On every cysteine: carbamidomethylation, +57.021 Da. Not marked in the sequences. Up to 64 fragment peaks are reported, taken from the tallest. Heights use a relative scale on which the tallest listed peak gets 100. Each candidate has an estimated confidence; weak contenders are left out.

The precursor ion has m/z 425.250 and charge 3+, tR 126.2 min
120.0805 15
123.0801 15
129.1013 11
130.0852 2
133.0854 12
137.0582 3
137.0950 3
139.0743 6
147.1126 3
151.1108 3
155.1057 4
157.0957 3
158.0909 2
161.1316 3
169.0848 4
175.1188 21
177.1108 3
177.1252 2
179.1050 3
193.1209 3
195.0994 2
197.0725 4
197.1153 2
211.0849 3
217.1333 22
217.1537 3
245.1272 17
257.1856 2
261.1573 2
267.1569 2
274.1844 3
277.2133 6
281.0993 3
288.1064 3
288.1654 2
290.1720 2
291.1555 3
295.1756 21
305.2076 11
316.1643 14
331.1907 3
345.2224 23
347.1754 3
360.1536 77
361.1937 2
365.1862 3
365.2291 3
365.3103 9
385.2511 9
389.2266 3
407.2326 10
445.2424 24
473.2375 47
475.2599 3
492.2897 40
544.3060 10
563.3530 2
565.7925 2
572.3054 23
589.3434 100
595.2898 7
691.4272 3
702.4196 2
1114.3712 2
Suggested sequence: PFDLVIPFAVR, 90%
Formula: C63H96N14O14
Calculated monoisotopic mass: 1272.7230 Da
Share of listed intensity explained: 70%
Species: Homo sapiens
Order not fixed by the main ion series: P1-F2
Fragment assignments:
175.1188 y1 +R
274.1844 y2 +V
345.2224 y3 +A
492.2897 y4 +F
589.3434 y5 +P
295.1756 y5++
702.4196 y6 +I
245.1272 b2 +PF
360.1536 b3 +D
473.2375 b4 +L
572.3054 b5 +V
158.0909 y1-NH3
475.2599 y4-NH3
217.1333 a2
445.2424 a4
544.3060 a5
316.1643 internal PFA
120.0805 F immonium

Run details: Species sampled: Homo sapiens. Recorded for this sample: run type: fraction series; strain: HEK293; material: cells; dose: 1 mg peptide; fraction: 04. Digestion of the proteins employed trypsin. Fragmentation method: HCD.